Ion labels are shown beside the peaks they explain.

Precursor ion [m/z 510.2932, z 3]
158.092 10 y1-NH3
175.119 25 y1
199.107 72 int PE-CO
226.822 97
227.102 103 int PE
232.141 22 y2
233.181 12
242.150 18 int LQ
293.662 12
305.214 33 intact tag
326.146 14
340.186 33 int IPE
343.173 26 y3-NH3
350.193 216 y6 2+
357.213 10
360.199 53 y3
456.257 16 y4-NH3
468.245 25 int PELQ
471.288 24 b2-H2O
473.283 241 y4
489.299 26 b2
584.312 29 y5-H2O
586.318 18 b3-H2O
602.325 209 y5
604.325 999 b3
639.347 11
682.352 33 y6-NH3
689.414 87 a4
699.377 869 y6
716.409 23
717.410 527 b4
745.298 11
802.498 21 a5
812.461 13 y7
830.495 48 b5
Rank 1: [+304.2071]-PSDLIPELQGR, firm
Calculated mass: 1527.8581 Da
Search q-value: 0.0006
Precursor neutral mass: 1527.858 Da
Stretches of unproven order: P1-S2

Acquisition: enzyme=trypsin. What were the spectra measured on? Orbitrap Fusion Lumos.